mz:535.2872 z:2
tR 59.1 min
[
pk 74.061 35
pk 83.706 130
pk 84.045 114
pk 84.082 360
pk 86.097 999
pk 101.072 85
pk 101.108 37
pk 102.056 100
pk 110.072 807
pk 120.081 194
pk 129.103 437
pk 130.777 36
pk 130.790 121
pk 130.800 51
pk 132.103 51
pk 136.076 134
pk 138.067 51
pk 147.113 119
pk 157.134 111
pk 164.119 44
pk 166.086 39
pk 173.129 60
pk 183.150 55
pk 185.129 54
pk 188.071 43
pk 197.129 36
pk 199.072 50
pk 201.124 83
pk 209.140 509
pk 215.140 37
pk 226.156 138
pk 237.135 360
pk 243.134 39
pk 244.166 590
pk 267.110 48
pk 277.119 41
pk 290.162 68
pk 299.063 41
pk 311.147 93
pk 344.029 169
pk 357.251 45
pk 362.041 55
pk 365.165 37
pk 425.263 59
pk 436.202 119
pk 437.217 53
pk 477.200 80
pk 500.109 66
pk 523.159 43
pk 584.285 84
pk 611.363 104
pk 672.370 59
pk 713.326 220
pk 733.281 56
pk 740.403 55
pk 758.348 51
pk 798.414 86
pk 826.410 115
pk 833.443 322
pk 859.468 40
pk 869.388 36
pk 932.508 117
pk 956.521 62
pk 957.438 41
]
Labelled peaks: y1+ at 147.113, y2+ at 244.166, y3+ at 357.251, y7+ at 833.443, y8+ at 932.508, b2+ at 237.135, b4+ at 437.217, b5+ at 584.285, b6+ at 713.326, b7+ at 826.410, y1-H2O+ at 129.103, y2-H2O+ at 226.156, b3-H2O+ at 290.162, a2+ at 209.140, a7+ at 798.414, internal EL-CO at 215.140, internal EL at 243.134, internal EF at 277.119, internal AEFE at 477.200, immonium E-H2O at 84.045, immonium K-NH3 at 84.082, immonium L/I at 86.097, immonium K at 101.108, immonium E at 102.056, immonium H at 110.072, immonium F at 120.081
Proposed peptide: HVAEFELPK (very high, 99%)
Modified residues: none | Error: -0.5 ppm | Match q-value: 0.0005 | Protein: Immunoglobulin-binding protein 1 (IGBP1, P78318) | Protein positions: 120-128 | Taxon: Homo sapiens | Order taken from the database: A3-E4

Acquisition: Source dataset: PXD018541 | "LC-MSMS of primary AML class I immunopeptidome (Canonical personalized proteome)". Organism: Homo sapiens. Experimental condition: material: leukemic blasts; clinical group: acute myeloid leukemia; extract: MHC class I peptides. These peptides were analyzed without prior protease digestion. For these measurements the instrument was Q Exactive HF.